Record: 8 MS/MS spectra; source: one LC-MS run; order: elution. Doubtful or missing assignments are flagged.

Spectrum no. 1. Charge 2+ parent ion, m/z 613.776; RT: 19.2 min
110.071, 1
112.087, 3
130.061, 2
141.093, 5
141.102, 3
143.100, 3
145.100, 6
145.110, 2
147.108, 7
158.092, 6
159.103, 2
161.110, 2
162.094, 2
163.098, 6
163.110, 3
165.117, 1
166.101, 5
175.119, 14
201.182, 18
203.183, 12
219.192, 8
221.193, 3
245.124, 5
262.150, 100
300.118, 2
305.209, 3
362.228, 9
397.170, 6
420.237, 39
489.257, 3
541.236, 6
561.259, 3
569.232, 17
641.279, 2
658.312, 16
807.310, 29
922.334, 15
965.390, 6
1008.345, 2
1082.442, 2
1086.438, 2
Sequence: (+304.21)-DC(+45.99)PPSDSR
Assignment confidence: favoured, 80%
Other candidates: other (outside chance, 20%)
Fragment ions: 112.087 immonium R-NH3; 158.092 y1-NH3; 175.119 y1; 245.124 y2-NH3; 262.150 y2; 300.118 int. PSD; 305.209 cleaved tag; 397.170 int. PPSD; 420.237 b1; 541.236 a2; 561.259 y5; 569.232 b2; 641.279 y6-NH3; 658.312 y6; 807.310 y7; 965.390 b6

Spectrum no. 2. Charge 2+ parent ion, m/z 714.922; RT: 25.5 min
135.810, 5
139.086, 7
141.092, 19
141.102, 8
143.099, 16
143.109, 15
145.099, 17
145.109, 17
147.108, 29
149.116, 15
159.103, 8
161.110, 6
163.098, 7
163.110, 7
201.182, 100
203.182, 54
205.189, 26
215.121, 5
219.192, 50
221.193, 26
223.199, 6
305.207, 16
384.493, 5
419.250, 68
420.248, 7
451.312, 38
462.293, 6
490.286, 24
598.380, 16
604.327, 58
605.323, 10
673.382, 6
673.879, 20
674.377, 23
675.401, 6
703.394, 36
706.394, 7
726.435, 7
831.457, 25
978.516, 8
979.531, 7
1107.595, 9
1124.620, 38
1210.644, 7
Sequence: (+304.21)-NANVQFK(+304.21)
Assignment confidence: secure, 98%
Modifications: an iTRAQ 8-plex tag on the N-terminus and an iTRAQ 8-plex tag on K7
Calculated mass: 1427.8346 Da
Share of listed intensity explained: 35%
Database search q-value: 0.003
Fragment ions: 305.207 cleaved tag; 419.250 b1; 451.312 y1; 462.293 a2; 490.286 b2; 598.380 y2; 604.327 b3; 675.401 a4; 703.394 b4; 726.435 y3; 831.457 b5; 978.516 b6

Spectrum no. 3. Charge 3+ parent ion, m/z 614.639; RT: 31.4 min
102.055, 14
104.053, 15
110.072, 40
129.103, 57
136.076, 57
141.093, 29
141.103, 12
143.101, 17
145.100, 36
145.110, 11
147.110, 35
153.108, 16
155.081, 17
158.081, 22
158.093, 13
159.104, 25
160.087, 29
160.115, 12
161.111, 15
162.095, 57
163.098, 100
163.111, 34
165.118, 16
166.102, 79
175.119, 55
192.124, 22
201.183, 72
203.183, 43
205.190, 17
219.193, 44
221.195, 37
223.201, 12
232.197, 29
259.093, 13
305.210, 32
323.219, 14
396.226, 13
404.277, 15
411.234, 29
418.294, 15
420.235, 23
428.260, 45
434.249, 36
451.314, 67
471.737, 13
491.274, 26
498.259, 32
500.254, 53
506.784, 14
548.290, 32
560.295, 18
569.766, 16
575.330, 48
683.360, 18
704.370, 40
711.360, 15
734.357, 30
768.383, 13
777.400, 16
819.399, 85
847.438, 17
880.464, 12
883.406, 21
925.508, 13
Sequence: no peptide assigned

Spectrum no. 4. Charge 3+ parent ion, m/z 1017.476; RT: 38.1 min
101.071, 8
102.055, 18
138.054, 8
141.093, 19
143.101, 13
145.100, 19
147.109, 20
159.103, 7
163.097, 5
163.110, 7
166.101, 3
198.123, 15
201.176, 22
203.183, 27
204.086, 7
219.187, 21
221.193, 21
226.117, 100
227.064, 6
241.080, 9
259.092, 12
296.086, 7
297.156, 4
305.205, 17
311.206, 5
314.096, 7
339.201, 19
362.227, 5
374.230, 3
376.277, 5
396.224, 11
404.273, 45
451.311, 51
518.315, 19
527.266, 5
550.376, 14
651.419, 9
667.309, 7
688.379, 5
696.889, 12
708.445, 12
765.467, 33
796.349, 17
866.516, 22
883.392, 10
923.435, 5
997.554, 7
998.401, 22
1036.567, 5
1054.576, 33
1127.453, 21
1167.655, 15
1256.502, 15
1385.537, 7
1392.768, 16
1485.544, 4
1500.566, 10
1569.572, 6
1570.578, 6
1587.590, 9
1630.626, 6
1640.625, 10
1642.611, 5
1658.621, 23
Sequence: (+304.21)-VNC(+45.99)ESDEEEDSAPQIGMTGGTVK(+304.21)
Assignment confidence: secure, 99%
Modifications: an iTRAQ 8-plex tag on the N-terminus, methylthio (MMTS) blocking on C3 and an iTRAQ 8-plex tag on K23
Calculated mass: 3049.4140 Da
Share of listed intensity explained: 70%
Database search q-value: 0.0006
Fragment ions: 101.071 immonium Q; 102.055 immonium E; 198.123 int. PQ-CO; 226.117 int. PQ; 241.080 int. EE-H2O; 259.092 int. EE; 339.201 int. PQI; 374.230 y5-H2O 2+; 376.277 a1; 404.273 b1; 451.311 y1; 518.315 b2; 550.376 y2; 651.419 y3; 667.309 b3; 688.379 y11-NH3 2+; 696.889 y11 2+; 708.445 y4; 765.467 y5; 796.349 b4; 866.516 y6; 883.392 b5; 997.554 y7; 998.401 b6; 1036.567 y8-H2O; 1054.576 y8; 1127.453 b7; 1167.655 y9; 1256.502 b8; 1385.537 b9; 1392.768 y11; 1500.566 b10; 1569.572 b11-H2O; 1570.578 b11-NH3; 1587.590 b11; 1630.626 a12; 1640.625 b12-H2O; 1658.621 b12

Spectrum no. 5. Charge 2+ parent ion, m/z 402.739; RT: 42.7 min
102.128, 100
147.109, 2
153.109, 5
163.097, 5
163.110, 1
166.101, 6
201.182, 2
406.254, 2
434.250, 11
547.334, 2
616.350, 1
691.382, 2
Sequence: no confident match

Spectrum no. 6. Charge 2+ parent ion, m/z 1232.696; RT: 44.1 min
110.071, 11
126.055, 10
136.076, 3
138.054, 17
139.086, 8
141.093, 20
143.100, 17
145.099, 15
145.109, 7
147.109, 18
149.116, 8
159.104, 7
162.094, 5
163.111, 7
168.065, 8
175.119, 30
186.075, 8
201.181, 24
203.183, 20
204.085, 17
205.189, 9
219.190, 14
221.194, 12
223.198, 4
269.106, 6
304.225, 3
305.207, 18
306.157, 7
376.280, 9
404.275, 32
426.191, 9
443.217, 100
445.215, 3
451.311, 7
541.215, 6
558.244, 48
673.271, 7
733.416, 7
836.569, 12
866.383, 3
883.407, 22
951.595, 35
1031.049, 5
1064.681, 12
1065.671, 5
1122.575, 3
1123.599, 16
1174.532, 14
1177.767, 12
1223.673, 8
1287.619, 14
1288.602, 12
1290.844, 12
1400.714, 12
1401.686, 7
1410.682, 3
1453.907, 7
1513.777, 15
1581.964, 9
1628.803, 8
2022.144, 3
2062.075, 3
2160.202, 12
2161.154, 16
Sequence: (+304.21)-VK(+304.21)DIILYQPIDDHMR
Assignment confidence: secure, 99%
Modifications: an iTRAQ 8-plex tag on the N-terminus and an iTRAQ 8-plex tag on K2
Calculated mass: 2463.3769 Da
Share of listed intensity explained: 56%
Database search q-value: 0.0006
Fragment ions: 110.071 immonium H; 136.076 immonium Y; 175.119 y1; 269.106 int. HM; 306.157 y2; 376.280 a1; 404.275 b1; 426.191 y3-NH3; 443.217 y3; 541.215 y4-NH3; 558.244 y4; 673.271 y5; 836.569 b2; 866.383 y7-NH3; 883.407 y7; 951.595 b3; 1031.049 y14 2+; 1064.681 b4; 1174.532 y9; 1177.767 b5; 1223.673 parent-H2O 2+; 1287.619 y10; 1290.844 b6; 1400.714 y11; 1453.907 b7; 1513.777 y12; 1581.964 b8; 1628.803 y13; 2022.144 b12

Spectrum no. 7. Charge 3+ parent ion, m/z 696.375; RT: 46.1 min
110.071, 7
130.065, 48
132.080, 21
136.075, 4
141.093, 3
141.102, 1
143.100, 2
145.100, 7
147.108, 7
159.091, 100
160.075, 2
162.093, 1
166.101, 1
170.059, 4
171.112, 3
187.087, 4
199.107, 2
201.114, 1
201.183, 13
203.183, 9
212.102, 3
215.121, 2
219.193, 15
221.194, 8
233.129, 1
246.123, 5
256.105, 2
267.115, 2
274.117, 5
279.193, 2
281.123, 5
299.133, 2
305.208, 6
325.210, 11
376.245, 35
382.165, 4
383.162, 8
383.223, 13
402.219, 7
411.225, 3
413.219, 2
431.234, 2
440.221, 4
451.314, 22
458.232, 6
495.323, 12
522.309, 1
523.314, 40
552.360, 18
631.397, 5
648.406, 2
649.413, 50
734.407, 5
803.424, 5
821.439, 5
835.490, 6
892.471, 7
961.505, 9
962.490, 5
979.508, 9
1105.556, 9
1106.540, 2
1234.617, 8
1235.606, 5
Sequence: (+304.21)-AFPNSASWSWPTK(+304.21)
Assignment confidence: secure, 99%
Modifications: an iTRAQ 8-plex tag on the N-terminus and an iTRAQ 8-plex tag on K13
Calculated mass: 2086.1097 Da
Share of listed intensity explained: 60%
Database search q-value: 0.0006
Fragment ions: 159.091 immonium W; 171.112 int. PT-CO; 199.107 int. PT; 212.102 int. PN; 246.123 int. SW-CO; 256.105 int. SW-H2O; 274.117 int. SW; 281.123 int. PNS-H2O; 299.133 int. PNS; 305.208 cleaved tag; 325.210 y3 2+; 376.245 b1; 451.314 y1; 495.323 a2; 523.314 b2; 552.360 y2; 631.397 y3-H2O; 649.413 y3; 734.407 b4; 803.424 b5-H2O; 821.439 b5; 835.490 y4; 892.471 b6; 961.505 b7-H2O; 979.508 b7

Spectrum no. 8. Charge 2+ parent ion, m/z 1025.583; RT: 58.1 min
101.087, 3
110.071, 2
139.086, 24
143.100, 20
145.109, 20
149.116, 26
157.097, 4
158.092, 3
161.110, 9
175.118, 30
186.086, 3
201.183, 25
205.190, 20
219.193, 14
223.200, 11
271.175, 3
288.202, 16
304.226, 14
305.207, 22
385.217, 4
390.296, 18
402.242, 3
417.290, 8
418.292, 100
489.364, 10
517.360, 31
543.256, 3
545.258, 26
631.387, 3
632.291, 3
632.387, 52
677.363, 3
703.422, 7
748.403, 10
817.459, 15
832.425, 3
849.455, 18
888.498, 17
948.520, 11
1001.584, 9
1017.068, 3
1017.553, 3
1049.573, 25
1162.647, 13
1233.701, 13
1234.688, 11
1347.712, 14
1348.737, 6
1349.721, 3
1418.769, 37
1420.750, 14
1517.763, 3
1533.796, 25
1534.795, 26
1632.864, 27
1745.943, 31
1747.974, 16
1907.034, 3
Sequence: none found

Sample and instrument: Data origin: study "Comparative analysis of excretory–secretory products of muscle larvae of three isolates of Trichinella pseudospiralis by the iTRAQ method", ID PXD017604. The sample is from Trichinella pseudospiralis. Excretory-secretory products of muscle larvae from three geographic isolates of Trichinella pseudospiralis (Russia, USA, Australia) were compared by iTRAQ-based quantitative proteomics. Each isolate was labelled with two iTRAQ channels, and all six were pooled, so every run holds all isolates. Recorded for this sample: material: excretory-secretory products of muscle larvae; time: muscle larva stage; isolates mixed: USA, Australia, Russia (2 channels each). Cleavage enzyme: trypsin. Acquired on Q Exactive.